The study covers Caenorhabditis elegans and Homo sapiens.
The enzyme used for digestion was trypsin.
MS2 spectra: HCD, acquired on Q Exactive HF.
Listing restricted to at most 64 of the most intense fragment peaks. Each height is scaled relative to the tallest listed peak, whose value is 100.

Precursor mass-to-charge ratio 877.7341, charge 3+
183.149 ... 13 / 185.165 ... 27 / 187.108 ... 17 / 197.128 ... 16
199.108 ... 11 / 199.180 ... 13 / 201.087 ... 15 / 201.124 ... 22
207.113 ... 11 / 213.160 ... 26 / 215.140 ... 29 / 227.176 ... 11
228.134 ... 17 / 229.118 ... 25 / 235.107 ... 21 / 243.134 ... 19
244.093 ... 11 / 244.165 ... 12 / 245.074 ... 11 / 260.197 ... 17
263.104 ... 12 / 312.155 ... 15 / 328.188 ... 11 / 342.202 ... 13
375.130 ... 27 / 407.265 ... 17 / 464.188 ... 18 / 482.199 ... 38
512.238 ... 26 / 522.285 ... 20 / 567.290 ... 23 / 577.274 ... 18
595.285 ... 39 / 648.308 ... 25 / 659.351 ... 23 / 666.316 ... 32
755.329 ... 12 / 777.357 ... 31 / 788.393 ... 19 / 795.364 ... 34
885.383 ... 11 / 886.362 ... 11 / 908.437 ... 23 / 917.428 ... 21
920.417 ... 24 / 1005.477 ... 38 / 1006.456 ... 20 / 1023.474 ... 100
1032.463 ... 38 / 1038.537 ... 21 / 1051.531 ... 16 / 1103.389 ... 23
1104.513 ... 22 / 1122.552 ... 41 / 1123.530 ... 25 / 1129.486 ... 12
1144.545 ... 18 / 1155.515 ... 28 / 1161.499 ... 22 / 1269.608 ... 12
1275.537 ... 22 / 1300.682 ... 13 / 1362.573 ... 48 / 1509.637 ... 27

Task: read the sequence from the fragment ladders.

The uncharged mass of the precursor at m/z 877.7341 (3+) is 2630.180 Da.

y series, read from the C-terminus, beginning at water plus a proton (19.018):
y2 260.197: +241.179 = a gap that could be K + L/I
y3 407.265: +147.068 = F
y4 522.285: +115.020 = D
y5 659.351: +137.066 = H
y6 788.393: +129.042 = E
y7 917.428: +129.035 = E
y8 1032.463: +115.035 = D
y9 1161.499: +129.036 = E
y10 1275.537: +114.038 = N
y11 1362.573: +87.036 = S
y12 1509.637: +147.064 = F
The last y ion falls 1121.55 short of MH+, which corresponds to a stretch of undetermined residues

For the b series, read from the N-terminus and start from a proton (1.007):
b 482.199: +481.192 = a stretch of undetermined residues
b 595.285: +113.086 = L/I
b 666.316: +71.031 = A
b 795.364: +129.048 = E
b 908.437: +113.073 = L/I
b 1023.474: +115.037 = D
b 1122.552: +99.078 = V
b 1269.608: +147.056 = F

Putting the steps together: (481.192 Da)LAELDVFSNEDEEHDF(241.179 Da). This is not a full sequence. L = Leu or Ile.

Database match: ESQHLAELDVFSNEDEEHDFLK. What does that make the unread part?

ESQH weighs 481.192, for the gap of 481.192.
LK weighs 241.179, for the gap of 241.179.
The whole peptide comes to 2630.177 Da, against 2630.180 measured.

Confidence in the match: almost certain, 99%
Matched peaks:
mz,ion
201.09,AE internal
201.12,LD-CO internal
207.11,FS-CO internal
215.14,EL-CO internal
229.12,LD internal
235.11,FS internal
243.13,EL internal
244.09,NE internal
245.07,ED internal
260.20,y2
263.10,DF internal
328.19,LDV internal
407.27,y3
464.19,b4-H2O
482.20,b4
512.24,b9²⁺
522.29,y4
567.29,a5
577.27,b5-H2O
595.29,b5
648.31,b6-H2O
659.35,y5
666.32,b6
755.33,y12²⁺
777.36,b7-H2O
788.39,y6
795.36,b7
908.44,b8
917.43,y7
1005.48,b9-H2O
1006.46,b9-NH3
1023.47,b9
1032.46,y8
1104.51,b10-H2O
1122.55,b10
1161.50,y9
1269.61,b11
1275.54,y10
1362.57,y11
1509.64,y12